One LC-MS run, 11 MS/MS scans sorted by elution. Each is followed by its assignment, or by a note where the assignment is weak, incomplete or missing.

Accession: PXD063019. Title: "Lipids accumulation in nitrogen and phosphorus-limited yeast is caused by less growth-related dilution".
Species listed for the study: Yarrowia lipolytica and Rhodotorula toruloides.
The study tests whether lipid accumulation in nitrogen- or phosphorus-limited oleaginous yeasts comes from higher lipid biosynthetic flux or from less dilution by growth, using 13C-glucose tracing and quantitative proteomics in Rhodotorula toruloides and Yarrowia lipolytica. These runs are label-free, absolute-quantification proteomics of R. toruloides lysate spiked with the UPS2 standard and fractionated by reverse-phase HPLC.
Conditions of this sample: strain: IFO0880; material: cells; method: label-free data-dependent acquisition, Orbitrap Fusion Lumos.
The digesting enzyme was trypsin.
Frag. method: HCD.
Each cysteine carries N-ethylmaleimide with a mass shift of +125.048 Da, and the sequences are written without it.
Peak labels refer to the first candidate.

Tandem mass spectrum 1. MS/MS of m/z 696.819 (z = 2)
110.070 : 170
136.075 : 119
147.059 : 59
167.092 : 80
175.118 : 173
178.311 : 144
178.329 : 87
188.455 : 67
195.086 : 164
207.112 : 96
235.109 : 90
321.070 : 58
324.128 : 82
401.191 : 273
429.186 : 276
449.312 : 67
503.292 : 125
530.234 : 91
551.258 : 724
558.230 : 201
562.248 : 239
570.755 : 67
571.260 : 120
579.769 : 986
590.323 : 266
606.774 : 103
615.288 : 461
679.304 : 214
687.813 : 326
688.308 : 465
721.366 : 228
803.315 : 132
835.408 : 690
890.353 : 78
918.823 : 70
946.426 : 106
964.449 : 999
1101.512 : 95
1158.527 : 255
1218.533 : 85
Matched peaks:
mz,ion
110.070,Imm-H
136.075,Imm-Y
167.092,internal GH-CO
175.118,y(1)
195.086,internal GH
207.112,a(2)
235.109,b(2)
324.128,internal GHE
401.191,a(4)
429.186,b(4)
503.292,y(4)
530.234,a(5)
551.258,y(9)^2+
558.230,b(5)
570.755,y(10)-H2O^2+
571.260,y(10)-NH3^2+
579.769,y(10)^2+
590.323,y(5)
606.774,y(11)-NH3^2+
615.288,y(11)^2+
687.813,parent-H2O^2+
688.308,parent-NH3^2+
721.366,y(6)
803.315,b(7)
835.408,y(7)
890.353,b(8)
946.426,y(8)-H2O
964.449,y(8)
1101.512,y(9)
1158.527,y(10)
1218.533,b(11)
Likeliest peptide: YAGHENMSSQIR
Estimated confidence: 99%
PTMs: none
Bond coverage: 9 of 11

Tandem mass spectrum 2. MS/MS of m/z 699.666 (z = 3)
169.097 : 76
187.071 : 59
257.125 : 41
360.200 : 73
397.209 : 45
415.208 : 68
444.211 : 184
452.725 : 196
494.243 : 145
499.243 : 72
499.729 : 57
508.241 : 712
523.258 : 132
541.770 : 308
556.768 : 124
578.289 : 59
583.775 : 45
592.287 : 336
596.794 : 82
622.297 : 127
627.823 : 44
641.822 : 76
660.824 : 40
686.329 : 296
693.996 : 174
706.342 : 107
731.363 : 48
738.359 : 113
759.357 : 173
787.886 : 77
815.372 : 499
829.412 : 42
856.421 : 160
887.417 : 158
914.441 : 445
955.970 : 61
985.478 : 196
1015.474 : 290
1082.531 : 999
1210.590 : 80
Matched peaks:
mz,ion
169.097,internal PA
187.071,b(2)
257.125,internal QQ
360.200,y(3)
397.209,internal PAVE
444.211,b(8)^2+
499.729,b(9)-NH3^2+
508.241,b(9)^2+
541.770,y(9)^2+
556.768,b(10)^2+
583.775,b(11)-NH3^2+
592.287,b(11)^2+
596.794,y(10)-H2O^2+
622.297,b(6)
641.822,b(12)^2+
660.824,y(11)-H2O^2+
686.329,y(5)
693.996,parent-NH3^3+
706.342,b(13)^2+
731.363,a(7)
738.359,y(12)^2+
759.357,b(7)
815.372,y(6)
856.421,y(14)^2+
887.417,b(8)
914.441,y(7)
955.970,y(16)^2+
985.478,y(8)
1015.474,b(9)
1082.531,y(9)
1210.590,y(10)
Likeliest peptide: ADAQHVHQQPAVEYYGQR
Estimated confidence: 99%
PTMs: none
Bond coverage: 11 of 17

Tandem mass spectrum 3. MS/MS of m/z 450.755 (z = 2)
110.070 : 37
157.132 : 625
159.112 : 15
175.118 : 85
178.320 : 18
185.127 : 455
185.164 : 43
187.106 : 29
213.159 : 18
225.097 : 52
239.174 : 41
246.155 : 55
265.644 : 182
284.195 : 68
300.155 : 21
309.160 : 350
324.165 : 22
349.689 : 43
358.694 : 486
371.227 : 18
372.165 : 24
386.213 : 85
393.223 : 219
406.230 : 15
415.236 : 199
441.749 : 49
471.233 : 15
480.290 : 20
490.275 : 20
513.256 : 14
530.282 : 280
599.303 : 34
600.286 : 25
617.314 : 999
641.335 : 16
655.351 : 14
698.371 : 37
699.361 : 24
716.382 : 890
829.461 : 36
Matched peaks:
mz,ion
110.070,Imm-H
157.132,a(2)
159.112,internal VS-CO
175.118,y(1)
185.127,b(2)
185.164,internal LV-CO
187.106,internal VS
213.159,internal LV
225.097,internal SH
246.155,y(2)
265.644,y(4)^2+
284.195,b(3)
300.155,y(5)-H2O^2+
309.160,y(5)^2+
324.165,internal VSH
349.689,y(6)-H2O^2+
358.694,y(6)^2+
371.227,b(4)
372.165,internal SHF
393.223,y(3)
406.230,y(7)-H2O^2+
415.236,y(7)^2+
441.749,parent-H2O^2+
471.233,internal VSHF
490.275,b(5)-H2O
513.256,y(4)-NH3
530.282,y(4)
599.303,y(5)-H2O
600.286,y(5)-NH3
617.314,y(5)
655.351,b(6)
698.371,y(6)-H2O
699.361,y(6)-NH3
716.382,y(6)
829.461,y(7)
Likeliest peptide: ALVSHFAR
Estimated confidence: 99%
PTMs: none
Bond coverage: 7 of 7

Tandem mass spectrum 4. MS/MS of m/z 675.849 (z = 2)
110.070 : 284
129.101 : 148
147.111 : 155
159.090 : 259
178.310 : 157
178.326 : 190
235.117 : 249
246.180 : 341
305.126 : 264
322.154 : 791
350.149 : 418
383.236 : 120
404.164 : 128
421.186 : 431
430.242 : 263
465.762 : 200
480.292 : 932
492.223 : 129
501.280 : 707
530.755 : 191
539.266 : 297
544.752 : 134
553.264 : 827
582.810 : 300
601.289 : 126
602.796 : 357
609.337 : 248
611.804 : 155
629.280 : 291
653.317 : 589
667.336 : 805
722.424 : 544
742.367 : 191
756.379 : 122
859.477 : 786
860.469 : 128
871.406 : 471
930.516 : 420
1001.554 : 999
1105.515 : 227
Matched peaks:
mz,ion
110.070,Imm-H
129.101,y(1)-H2O
147.111,y(1)
159.090,Imm-W
235.117,internal PH
246.180,y(2)
322.154,a(2)
350.149,b(2)
383.236,y(3)
421.186,b(3)
430.242,y(7)^2+
465.762,y(8)^2+
480.292,y(4)
492.223,b(4)
501.280,y(9)^2+
553.264,b(9)^2+
582.810,y(10)^2+
601.289,a(5)
602.796,b(10)^2+
609.337,y(5)
629.280,b(5)
667.336,parent-NH3^2+
722.424,y(6)
742.367,b(6)
859.477,y(7)
871.406,b(7)
930.516,y(8)
1001.554,y(9)
1105.515,b(9)
Likeliest peptide: WYAAHIEPHVK
Estimated confidence: 99%
PTMs: none
Bond coverage: 10 of 10

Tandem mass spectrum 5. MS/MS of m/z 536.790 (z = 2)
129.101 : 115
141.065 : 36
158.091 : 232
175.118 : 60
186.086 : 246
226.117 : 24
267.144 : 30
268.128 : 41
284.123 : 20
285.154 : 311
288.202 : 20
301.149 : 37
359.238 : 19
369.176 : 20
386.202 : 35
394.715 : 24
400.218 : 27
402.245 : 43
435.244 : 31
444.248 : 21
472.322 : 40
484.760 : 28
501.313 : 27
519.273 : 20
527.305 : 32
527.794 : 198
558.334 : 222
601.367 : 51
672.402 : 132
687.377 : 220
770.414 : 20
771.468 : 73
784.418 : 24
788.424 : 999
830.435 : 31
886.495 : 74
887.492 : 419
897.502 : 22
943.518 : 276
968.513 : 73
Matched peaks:
mz,ion
158.091,a(2)
175.118,y(1)
186.086,b(2)
267.144,b(3)-H2O
268.128,b(3)-NH3
285.154,b(3)
288.202,y(2)
369.176,b(4)-NH3
386.202,b(4)
394.715,y(7)^2+
402.245,y(3)
435.244,y(8)-H2O^2+
444.248,y(8)^2+
501.313,y(4)
558.334,y(5)
687.377,y(6)
770.414,y(7)-H2O
788.424,y(7)
887.492,y(8)
Likeliest peptide: NAVTEGVNLR
Estimated confidence: 99%
PTMs: none
Bond coverage: 8 of 9
Probable co-eluting peptide: KGDVAELAIR [z=2] - b(3) 301.149, y(3) 359.238, b(4) 400.218, y(4) 472.322, y(5) 601.367, y(6) 672.402, y(7) 771.468, b(8) 784.418, y(8) 886.495, b(9) 897.502, y(9) 943.518

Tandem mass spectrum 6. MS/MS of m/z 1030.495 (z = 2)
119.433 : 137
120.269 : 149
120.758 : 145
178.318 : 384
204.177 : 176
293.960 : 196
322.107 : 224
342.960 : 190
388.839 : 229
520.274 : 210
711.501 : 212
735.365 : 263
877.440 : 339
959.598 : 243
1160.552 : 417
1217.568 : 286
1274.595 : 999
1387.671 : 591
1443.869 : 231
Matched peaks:
mz,ion
520.274,y(6)
735.365,y(9)
877.440,y(11)
1160.552,y(14)
1217.568,y(15)
1274.595,y(16)
1387.671,y(17)
Likeliest peptide: LSSGAAGELGGPADAAAGSSSAAGK
Estimated confidence: 90%
PTMs: none
Bond coverage: 7 of 24
Source protein: HECT-type E3 ubiquitin transferase (AAT19DRAFT_9253, A0A2T0AJJ2)
Position in protein: 812-836
Organism: Rhodotorula toruloides

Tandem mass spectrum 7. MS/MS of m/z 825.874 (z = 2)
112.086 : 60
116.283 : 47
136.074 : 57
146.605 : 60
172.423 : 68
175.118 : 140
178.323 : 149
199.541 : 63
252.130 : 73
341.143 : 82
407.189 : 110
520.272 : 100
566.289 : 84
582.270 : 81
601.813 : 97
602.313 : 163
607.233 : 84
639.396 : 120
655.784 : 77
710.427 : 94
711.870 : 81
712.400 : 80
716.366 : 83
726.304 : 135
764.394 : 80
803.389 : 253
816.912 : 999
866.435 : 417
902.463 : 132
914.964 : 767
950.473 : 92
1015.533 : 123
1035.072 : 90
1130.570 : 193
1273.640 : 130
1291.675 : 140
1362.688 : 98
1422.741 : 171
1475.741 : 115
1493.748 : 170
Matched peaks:
mz,ion
602.313,y(5)
716.366,y(6)
803.389,y(7)
902.463,y(8)
1015.533,y(9)
1130.570,y(10)
Likeliest peptide: GMGGAM[Oxidation]DLVSNPEQTK
Estimated confidence: 75%
Next best: GM[Oxidation]GGAMDLVSNPEQTK - 10%

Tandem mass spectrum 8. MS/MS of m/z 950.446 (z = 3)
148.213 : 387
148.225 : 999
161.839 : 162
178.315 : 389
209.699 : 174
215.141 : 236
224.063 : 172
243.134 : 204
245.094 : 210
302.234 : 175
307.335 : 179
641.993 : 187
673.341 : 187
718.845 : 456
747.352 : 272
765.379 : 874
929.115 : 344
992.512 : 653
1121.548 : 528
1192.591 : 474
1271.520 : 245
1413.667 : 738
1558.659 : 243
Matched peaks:
mz,ion
215.141,internal LE-CO
243.134,internal LE
718.845,y(14)^2+
747.352,b(13)-NH3^2+
765.379,y(7)
929.115,parent-CH4SO^3+
992.512,y(10)
1121.548,y(11)
1192.591,y(12)
1413.667,b(12)
Likeliest peptide: YEGIQLEHVETNPM[Oxidation]AEGGLPADYTAK
Estimated confidence: 60%

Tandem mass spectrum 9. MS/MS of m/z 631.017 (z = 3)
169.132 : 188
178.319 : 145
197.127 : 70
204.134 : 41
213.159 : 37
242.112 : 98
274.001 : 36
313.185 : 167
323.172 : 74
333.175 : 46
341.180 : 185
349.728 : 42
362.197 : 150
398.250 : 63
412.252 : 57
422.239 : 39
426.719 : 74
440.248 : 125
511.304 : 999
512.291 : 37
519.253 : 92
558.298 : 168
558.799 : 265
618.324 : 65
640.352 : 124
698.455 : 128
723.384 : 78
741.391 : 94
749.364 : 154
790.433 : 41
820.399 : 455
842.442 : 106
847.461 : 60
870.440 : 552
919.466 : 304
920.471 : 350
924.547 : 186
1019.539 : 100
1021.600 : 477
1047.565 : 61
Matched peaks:
mz,ion
349.728,y(6)^2+
362.197,b(8)-H2O^2+
398.250,b(4)
426.719,b(9)-H2O^2+
511.304,y(9)^2+
512.291,b(6)
640.352,b(7)
698.455,y(6)
723.384,b(8)-H2O
741.391,b(8)
842.442,a(9)
870.440,b(9)
924.547,y(8)
1021.600,y(9)
Likeliest peptide: RAAVGGQTEPPEPLSLLR
Estimated confidence: 90%
PTMs: none
Bond coverage: 7 of 17
Source protein: Uncharacterized protein (FGENESH: predicted gene_11.93, A0A0K3CRA7)
Position in protein: 300-317
Organism: Rhodotorula toruloides

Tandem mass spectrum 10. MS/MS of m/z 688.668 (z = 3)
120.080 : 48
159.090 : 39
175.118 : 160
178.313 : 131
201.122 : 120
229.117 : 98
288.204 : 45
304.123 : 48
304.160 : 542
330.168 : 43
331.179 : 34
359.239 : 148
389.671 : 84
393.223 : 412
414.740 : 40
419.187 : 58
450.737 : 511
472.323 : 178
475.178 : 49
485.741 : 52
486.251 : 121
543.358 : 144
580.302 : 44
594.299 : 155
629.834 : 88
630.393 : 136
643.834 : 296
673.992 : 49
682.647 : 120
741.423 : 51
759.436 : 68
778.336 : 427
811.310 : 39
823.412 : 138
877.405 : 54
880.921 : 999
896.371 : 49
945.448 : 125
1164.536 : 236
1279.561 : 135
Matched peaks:
mz,ion
120.080,Imm-F
159.090,Imm-W
175.118,y(1)
201.122,internal LD-CO
229.117,internal LD
304.160,y(2)
389.671,y(6)^2+
393.223,b(6)^2+
419.187,y(3)
450.737,b(7)^2+
475.178,internal PFDD
594.299,b(9)^2+
643.834,b(10)^2+
778.336,y(6)
823.412,b(13)^2+
877.405,y(7)
880.921,b(14)^2+
945.448,b(15)^2+
1164.536,y(9)
1279.561,y(10)
Likeliest peptide: RRFPLDDTWVPFDDER
Estimated confidence: 90%
PTMs: none
Bond coverage: 7 of 15

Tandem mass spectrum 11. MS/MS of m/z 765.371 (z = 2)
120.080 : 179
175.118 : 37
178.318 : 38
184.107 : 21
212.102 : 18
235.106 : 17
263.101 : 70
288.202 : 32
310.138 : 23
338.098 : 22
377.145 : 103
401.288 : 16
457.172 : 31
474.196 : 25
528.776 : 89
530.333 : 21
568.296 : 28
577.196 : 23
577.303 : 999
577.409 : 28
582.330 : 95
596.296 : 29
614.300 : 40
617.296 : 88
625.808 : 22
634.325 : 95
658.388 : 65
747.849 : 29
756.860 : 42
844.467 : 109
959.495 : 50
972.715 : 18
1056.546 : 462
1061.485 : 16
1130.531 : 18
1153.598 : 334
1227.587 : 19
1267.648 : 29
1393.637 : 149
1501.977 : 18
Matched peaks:
mz,ion
120.080,Imm-F
175.118,y(1)
184.107,internal NP-CO
212.102,internal NP
235.106,a(2)
263.101,b(2)
288.202,y(2)
310.138,internal PPD
377.145,b(3)
401.288,y(3)
457.172,b(4)-NH3
474.196,b(4)
528.776,y(8)^2+
530.333,y(4)
568.296,y(9)-H2O^2+
577.303,y(9)^2+
625.808,y(10)-NH3^2+
634.325,y(10)^2+
658.388,y(5)
756.860,parent-NH3^2+
844.467,y(6)
959.495,y(7)
1056.546,y(8)
1153.598,y(9)
1267.648,y(10)
Likeliest peptide: FDNPPDWQEILR
Estimated confidence: 99%
PTMs: none
Bond coverage: 10 of 11